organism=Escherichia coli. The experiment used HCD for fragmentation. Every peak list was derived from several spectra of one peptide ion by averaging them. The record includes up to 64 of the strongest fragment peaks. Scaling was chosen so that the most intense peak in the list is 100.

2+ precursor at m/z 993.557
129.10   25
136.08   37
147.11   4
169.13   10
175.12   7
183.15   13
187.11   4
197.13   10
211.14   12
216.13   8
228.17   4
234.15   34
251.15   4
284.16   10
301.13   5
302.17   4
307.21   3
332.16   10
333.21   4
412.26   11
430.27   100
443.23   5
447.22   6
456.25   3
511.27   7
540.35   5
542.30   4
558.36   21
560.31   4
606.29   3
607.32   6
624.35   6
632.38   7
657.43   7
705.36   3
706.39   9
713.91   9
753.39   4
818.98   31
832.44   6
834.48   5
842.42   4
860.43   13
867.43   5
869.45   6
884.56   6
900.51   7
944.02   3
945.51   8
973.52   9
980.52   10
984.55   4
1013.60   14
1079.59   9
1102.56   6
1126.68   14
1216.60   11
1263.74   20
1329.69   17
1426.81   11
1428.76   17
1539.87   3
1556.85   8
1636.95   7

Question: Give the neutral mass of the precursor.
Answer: Computed: 1985.099 Da. Method: (m/z − 1.00728) × 2.

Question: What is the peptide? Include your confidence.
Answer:
- VSYPIYHIENIVKPVSK	99%

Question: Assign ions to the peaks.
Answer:
y4	430.27
Imm-Y	136.08
y2	234.15
y14²⁺	818.98
y1-H2O	129.10
y5	558.36
y11	1263.74
b12	1428.76
b11	1329.69
y10	1126.68
y9	1013.60
PI-CO internal	183.15
b7	860.43
PI internal	211.14
y4-H2O	412.26
y12	1426.81
b10	1216.60
PVS internal	284.16
PV-CO internal	169.13
b3-H2O	332.16
PV internal	197.13
b8	973.52
y12²⁺	713.91
a8	945.51
b13	1556.85
y2-H2O	216.13
y15²⁺	900.51
PIYH internal	511.27
y6	657.43
y14	1636.95
y11²⁺	632.38
b4	447.22
b9	1102.56
PIYHI internal	624.35
y8	884.56
a7	832.44
YH internal	301.13
y5-H2O	540.35
VK internal	228.17
b2	187.11
y3	333.21
y1	147.11
p-H2O²⁺	984.55
HI internal	251.15
PIYHIE internal	753.39
b5	560.31
b5-H2O	542.30
b7-H2O	842.42
b6-H2O	705.36
ENIV internal	456.25
y16²⁺	944.02

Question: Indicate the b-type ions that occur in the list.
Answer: b2, b4, b5, b7, b8, b9, b10, b11, b12 and b13.

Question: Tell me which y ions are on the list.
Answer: y1, y2, y3, y4, y5, y6, y8, y9, y10, y11, y12, y14, y15 and y16.

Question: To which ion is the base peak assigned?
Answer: m/z 430.27 corresponds to y4, i.e. the last 4 residues (PVSK), charge 1+.